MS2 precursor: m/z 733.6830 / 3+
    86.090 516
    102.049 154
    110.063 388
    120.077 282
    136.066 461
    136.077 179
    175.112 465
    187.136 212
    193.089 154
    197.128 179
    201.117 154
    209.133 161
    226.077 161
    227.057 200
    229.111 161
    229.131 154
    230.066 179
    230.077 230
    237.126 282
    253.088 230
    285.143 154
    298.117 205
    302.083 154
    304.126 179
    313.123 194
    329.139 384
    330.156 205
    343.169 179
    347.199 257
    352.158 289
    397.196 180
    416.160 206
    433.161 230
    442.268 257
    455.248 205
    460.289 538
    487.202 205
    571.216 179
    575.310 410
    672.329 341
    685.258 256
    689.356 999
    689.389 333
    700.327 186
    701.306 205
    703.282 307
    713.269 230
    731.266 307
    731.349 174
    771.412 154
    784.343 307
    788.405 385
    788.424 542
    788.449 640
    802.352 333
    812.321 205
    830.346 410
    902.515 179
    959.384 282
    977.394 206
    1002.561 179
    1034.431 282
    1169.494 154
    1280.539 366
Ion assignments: 136.08 is Imm-Y, 229.13 is y(2)-NH3, 347.20 is y(3), 416.16 is int YDH, 460.29 is y(4), 575.31 is y(5), 672.33 is y(6)-NH3, 689.36 is y(6), 731.27 is b(6), 771.41 is y(7)-NH3, 788.42 is y(7), 812.32 is b(7)-H2O, 830.35 is b(7), 959.38 is b(8)-H2O, 977.39 is b(8), 1002.56 is y(9), 1034.43 is b(9), 1280.54 is b(11)-H2O
Best hit: EDAYDHVFGYTIVNDITAR
Reliability: firm
Not ruled out: none
Elemental formula: C98H143N25O33 | Monoisotopic mass: 2198.0280 Da | Error: -0.4 ppm | Explained intensity: 34% | Protein match: Oxaloacetate tautomerase YisK (yisK, O06724) | Species: Bacillus subtilis | Precursor neutral mass: 2198.027 Da

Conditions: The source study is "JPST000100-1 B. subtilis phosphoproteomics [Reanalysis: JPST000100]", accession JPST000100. The sample was sourced from Bacillus subtilis. Sample details: extract: phosphopeptide enrichment. The enzyme used for digestion was trypsin. Note that the instrument was TripleTOF 5600.